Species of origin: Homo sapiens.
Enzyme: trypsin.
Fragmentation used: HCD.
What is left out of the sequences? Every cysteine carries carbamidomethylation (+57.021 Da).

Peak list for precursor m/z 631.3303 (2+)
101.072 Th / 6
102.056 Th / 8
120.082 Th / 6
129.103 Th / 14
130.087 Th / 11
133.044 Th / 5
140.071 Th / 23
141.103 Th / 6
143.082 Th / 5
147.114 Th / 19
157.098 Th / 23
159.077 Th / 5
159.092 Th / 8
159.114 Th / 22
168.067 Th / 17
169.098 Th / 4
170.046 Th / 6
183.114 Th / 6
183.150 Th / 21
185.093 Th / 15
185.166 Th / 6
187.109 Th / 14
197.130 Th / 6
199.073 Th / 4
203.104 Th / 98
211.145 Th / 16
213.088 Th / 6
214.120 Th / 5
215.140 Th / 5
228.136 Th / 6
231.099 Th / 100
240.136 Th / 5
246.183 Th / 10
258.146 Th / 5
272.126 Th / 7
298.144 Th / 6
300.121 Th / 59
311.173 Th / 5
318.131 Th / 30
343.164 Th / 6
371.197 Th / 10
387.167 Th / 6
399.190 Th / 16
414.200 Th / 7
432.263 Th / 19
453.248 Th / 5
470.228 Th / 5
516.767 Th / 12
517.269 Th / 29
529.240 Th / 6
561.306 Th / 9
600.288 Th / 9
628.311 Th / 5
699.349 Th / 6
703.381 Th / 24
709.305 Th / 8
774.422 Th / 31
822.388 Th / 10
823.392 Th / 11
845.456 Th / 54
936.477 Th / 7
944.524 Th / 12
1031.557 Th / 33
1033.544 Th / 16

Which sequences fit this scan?
TESVAAAAQ[+0.9840]WVK, 0.99

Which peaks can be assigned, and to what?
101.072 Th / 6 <?>
102.056 Th / 8 <immonium E>
120.082 Th / 6 <?>
129.103 Th / 14 <y1-H2O>
130.087 Th / 11 <y1-NH3>
133.044 Th / 5 <?>
140.071 Th / 23 <?>
141.103 Th / 6 <?>
143.082 Th / 5 <int. AA>
147.114 Th / 19 <y1>
157.098 Th / 23 <?>
159.077 Th / 5 <?>
159.092 Th / 8 <immonium W>
159.114 Th / 22 <int. SV-CO>
168.067 Th / 17 <?>
169.098 Th / 4 <int. SV-H2O>
170.046 Th / 6 <?>
183.114 Th / 6 <?>
183.150 Th / 21 <?>
185.093 Th / 15 <?>
185.166 Th / 6 <?>
187.109 Th / 14 <int. SV>
197.130 Th / 6 <?>
199.073 Th / 4 <?>
203.104 Th / 98 <a2>
211.145 Th / 16 <?>
213.088 Th / 6 <b2-H2O>
214.120 Th / 5 <int. AAA>
215.140 Th / 5 <?>
228.136 Th / 6 <?>
231.099 Th / 100 <b2>
240.136 Th / 5 <int. SVA-H2O>
246.183 Th / 10 <y2>
258.146 Th / 5 <int. SVA>
272.126 Th / 7 <int. AAQ[+0.9840]>
298.144 Th / 6 <?>
300.121 Th / 59 <b3-H2O>
311.173 Th / 5 <?>
318.131 Th / 30 <b3>
343.164 Th / 6 <int. AAAQ[+0.9840]>
371.197 Th / 10 <?>
387.167 Th / 6 <int. AQ[+0.9840]W>
399.190 Th / 16 <b4-H2O>
414.200 Th / 7 <?>
432.263 Th / 19 <y3>
453.248 Th / 5 <?>
470.228 Th / 5 <b5-H2O>
516.767 Th / 12 <?>
517.269 Th / 29 <?>
529.240 Th / 6 <?>
561.306 Th / 9 <y4>
600.288 Th / 9 <?>
628.311 Th / 5 <?>
699.349 Th / 6 <?>
703.381 Th / 24 <y6>
709.305 Th / 8 <?>
774.422 Th / 31 <y7>
822.388 Th / 10 <?>
823.392 Th / 11 <?>
845.456 Th / 54 <y8>
936.477 Th / 7 <?>
944.524 Th / 12 <y9>
1031.557 Th / 33 <y10>
1033.544 Th / 16 <?>

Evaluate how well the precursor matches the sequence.
Theory gives m/z 631.3248; the error is then +8.7 ppm.